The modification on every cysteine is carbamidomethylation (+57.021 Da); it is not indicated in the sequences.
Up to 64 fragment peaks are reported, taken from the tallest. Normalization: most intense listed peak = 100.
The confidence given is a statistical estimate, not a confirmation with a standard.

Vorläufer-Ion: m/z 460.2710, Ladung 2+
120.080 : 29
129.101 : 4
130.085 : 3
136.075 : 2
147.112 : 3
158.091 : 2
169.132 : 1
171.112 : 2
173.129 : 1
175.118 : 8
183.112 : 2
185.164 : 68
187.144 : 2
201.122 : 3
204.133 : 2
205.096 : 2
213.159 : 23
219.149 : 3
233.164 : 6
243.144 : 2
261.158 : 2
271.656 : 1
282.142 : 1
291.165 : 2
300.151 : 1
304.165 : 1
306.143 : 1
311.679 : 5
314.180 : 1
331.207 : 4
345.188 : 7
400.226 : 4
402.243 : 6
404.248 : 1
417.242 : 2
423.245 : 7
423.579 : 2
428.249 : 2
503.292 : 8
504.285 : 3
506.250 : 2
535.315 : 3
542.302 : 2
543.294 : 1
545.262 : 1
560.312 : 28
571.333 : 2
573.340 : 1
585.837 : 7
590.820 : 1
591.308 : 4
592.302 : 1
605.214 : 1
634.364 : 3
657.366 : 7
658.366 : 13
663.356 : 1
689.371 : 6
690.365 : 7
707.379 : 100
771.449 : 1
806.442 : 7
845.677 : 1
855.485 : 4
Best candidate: LVFGTAGVR
Match confidence: 99%
Mods: none | Molecular formula: C42H70N12O11 | Error: -1.4 ppm | Intensity explained: 71% | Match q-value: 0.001 | Measured neutral mass: 918.527 Da | Order not shown by the fragments: G7-V8
Annotation: 707.38 = y(7), 185.16 = a(2), 120.08 = immonium F, 560.31 = y(6), 213.16 = b(2), 503.29 = y(5), 175.12 = y(1), 806.44 = y(8), 345.19 = y(7)-H2O^2+, 689.37 = y(7)-H2O, 402.24 = y(4), 331.21 = y(3), 542.30 = y(6)-H2O, 417.24 = b(4), 243.14 = y(5)-H2O^2+, 205.10 = internal-FG, 158.09 = y(1)-NH3, 314.18 = y(3)-NH3, 306.14 = internal-FGT, 271.66 = y(6)-H2O^2+, 304.17 = internal-VFG

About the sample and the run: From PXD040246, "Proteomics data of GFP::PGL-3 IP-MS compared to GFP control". Sample species: Caenorhabditis elegans. Sample conditions: material: embryos; treatment: heat stress (26 °C); extract: GFP-Trap immunoprecipitation. Digest: trypsin. Instrument used: Orbitrap Exploris 480. Fragmentation used: HCD.